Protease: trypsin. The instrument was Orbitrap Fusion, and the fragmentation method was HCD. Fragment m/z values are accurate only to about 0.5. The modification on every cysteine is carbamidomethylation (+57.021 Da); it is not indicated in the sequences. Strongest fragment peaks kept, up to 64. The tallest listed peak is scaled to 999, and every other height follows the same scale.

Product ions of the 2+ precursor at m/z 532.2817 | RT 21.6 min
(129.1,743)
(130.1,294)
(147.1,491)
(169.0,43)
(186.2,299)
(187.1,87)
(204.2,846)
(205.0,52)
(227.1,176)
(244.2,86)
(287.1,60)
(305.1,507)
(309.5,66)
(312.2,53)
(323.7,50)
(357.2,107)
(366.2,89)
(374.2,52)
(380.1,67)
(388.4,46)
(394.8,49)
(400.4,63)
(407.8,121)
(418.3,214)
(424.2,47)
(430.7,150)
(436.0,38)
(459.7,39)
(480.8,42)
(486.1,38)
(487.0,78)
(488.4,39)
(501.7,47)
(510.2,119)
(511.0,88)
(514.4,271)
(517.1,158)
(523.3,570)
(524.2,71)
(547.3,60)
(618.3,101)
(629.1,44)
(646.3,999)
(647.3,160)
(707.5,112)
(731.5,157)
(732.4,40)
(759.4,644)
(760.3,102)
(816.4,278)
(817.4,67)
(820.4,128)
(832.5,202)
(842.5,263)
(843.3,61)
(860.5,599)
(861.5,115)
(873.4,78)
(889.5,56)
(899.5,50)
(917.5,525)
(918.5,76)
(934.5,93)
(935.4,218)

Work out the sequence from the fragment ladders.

A neutral mass of 1062.549 Da follows from the precursor at m/z 532.2817 with charge 2+.

y ladder, read from the C-terminal end, beginning with water plus a proton (19.018):
y1 147.1: +128.1 = K/Q
y2 204.2: +57.1 = G
y3 305.1: +100.9 = T
y4 418.3: +113.2 = L/I
y5 547.3: +129.0 = E
y6 707.5: +160.2 = C(+57.02)
y7 820.4: +112.9 = L/I
Last y -> MH+ (whole peptide): 243.2 = a gap (could be D + K/Q, or E + N, or G + W, or R + S, in either order)

Reading from the N-terminal end, the b series starts at a proton (1.007):
b2 244.2: +243.2 = a gap (could be D + K/Q, or E + N, or G + W, or R + S, in either order)
b3 357.2: +113.0 = L/I
b4 517.1: +159.9 = C(+57.02)
b5 646.3: +129.2 = E
b6 759.4: +113.1 = L/I
b7 860.5: +101.1 = T
b8 917.5: +57.0 = G
Whole peptide (MH+, less water) minus the last b ion: 128.0 = K/Q

Sequence with mass gaps: [gap 243.2]LCELTG(K/Q). L is written for L/I.

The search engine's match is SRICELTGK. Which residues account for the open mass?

243.2 = SR (calculated 243.133)
Whole peptide: calculated 1062.549 Da, measured 1062.549.

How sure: high, 99%
Fragment matches: 147.1 y1, 204.2 y2, 305.1 y3, 418.3 y4, 547.3 y5, 707.5 y6, 820.4 y7, 244.2 b2, 357.2 b3, 517.1 b4, 646.3 b5, 759.4 b6, 860.5 b7, 430.7 b7^2, 917.5 b8, 129.1 y1-18, 186.2 y2-18, 287.1 y3-18, 400.4 y4-18, 227.1 b2-17, 842.5 b7-18, 899.5 b8-18, 618.3 a5, 832.5 a7, 889.5 a8, 523.3 prec-18^2, 647.3 b5 iso1, 760.3 b6 iso1, 861.5 b7 iso1, 918.5 b8 iso1